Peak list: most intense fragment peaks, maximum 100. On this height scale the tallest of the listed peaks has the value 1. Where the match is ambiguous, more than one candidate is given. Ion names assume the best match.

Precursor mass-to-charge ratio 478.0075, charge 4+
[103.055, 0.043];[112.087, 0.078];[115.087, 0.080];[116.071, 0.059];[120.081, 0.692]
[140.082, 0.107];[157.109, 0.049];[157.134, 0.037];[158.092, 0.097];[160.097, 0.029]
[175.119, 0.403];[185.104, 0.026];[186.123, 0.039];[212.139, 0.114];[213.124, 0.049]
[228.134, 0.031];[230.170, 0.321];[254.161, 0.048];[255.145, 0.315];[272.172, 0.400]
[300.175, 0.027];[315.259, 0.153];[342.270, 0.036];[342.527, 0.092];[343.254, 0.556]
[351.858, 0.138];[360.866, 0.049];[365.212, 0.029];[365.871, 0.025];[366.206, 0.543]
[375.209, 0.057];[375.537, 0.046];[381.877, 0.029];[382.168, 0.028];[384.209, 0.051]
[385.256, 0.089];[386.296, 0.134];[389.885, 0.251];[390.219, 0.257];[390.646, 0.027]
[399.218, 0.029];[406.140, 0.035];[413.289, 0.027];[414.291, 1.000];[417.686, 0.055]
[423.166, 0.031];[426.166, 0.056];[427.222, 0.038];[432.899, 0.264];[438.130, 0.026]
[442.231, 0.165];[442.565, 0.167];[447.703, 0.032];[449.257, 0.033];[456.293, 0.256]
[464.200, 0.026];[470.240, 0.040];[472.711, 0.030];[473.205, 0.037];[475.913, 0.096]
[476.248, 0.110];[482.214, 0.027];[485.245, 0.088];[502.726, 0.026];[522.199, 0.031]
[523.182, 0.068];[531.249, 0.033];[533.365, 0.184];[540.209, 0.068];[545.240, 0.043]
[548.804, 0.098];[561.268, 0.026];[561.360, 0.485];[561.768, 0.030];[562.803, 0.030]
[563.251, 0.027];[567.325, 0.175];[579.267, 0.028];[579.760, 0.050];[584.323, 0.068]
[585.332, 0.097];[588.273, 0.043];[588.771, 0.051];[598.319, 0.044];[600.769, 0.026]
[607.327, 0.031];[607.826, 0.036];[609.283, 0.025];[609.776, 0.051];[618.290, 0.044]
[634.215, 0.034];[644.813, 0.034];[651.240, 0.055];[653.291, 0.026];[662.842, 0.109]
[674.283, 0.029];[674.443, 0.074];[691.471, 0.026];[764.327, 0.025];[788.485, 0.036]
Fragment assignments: 112.087 Imm-R-17 | 120.081 Imm-F | 157.109 y1-18 | 158.092 y1-17 | 175.119 y1 | 228.134 int(LN) | 230.170 intact tag | 254.161 y2-18 | 255.145 y2-17 | 272.172 y2 | 315.259 a1 | 343.254 b1 | 385.256 y3 | 386.296 a2 | 414.291 b2 | 438.130 int(QAAE(ca)) | 447.703 y8^2+ | 456.293 y4 | 502.726 y9-18^2+ | 533.365 a3 | 561.268 y10^2+ | 561.360 b3 | 561.768 y10^2+ isotope | 567.325 y5-18 | 585.332 y5 | 609.283 y11-18^2+ | 609.776 y11-17^2+ | 618.290 y11^2+ | 674.443 b4 | 788.485 b5
Hits:
  (tmt)-LAFLNVQAAEEALPR and a calcium ion in place of two protons (+37.947 Da), position not fixed by the fragments | high
Source protein: Glycerol-3-phosphate dehydrogenase, mitochondrial (Gpd2, Q64521) | Protein positions: 558-572 | Taxon: Mus musculus

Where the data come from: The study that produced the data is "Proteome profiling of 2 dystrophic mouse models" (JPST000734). Sample origin: Mus musculus. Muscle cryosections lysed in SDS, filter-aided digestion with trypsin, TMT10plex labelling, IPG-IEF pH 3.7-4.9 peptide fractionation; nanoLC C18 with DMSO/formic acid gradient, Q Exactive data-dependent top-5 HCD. Sample details: strain: C57BL/6 background; material: tibialis anterior muscle; health: mixed: healthy and Duchenne muscular dystrophy models; multiplexed genotypes: wild type, mdx, mdx52 (3 mice each); fraction: IEF fraction 53. Proteolysis: trypsin. Fragmentation was carried out by HCD, with Q Exactive as the instrument.